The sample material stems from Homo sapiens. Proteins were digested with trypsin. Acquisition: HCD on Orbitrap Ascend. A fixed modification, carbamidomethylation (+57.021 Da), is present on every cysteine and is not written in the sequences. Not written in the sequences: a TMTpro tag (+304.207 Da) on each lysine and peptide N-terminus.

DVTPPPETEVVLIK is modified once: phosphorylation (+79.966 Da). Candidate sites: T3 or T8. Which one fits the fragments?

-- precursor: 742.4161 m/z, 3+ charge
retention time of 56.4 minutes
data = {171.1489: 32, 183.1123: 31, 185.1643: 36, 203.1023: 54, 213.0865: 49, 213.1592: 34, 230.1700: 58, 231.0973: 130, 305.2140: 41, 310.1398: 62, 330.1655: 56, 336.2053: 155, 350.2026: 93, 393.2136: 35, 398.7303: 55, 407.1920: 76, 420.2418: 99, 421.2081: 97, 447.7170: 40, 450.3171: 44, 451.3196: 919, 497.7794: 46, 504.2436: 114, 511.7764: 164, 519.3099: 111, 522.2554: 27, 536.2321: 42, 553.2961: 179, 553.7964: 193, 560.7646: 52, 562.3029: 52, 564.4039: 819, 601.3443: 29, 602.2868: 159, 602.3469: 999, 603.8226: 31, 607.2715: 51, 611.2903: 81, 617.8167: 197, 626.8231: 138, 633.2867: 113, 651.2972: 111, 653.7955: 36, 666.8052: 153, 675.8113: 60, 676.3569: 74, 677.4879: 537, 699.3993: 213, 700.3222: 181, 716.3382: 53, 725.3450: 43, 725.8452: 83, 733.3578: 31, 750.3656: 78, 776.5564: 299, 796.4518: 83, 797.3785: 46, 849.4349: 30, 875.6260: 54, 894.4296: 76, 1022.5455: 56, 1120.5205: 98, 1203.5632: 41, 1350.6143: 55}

b3 at 700.3222, b5 at 894.4296 and b7 at 1120.5205 will fit T3 but will not fit T8. Result: site T3, DVT(ph)PPPETEVVLIK.

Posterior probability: 99%
Matched peaks: 451.32 (y1); 564.40 (y2); 677.49 (y3); 776.56 (y4); 875.63 (y5); 420.24 (b1); 519.31 (b2); 700.32 (b3); 797.38 (b4); 894.43 (b5); 1120.52 (b7); 1350.61 (b9); 602.35 (b3-H3PO4); 699.40 (b4-H3PO4); 796.45 (b5-H3PO4); 1022.55 (b7-H3PO4); 1203.56 (b8-H2O); 185.16 (int. VL-CO); 203.10 (int. ET-CO); 213.09 (int. ET-H2O); 213.16 (int. VL); 231.10 (int. ET); 330.17 (int. TEV); 421.21 (int. PPPE); 522.26 (int. PPPET); 651.30 (int. PPPETE); 305.21 (tag ion)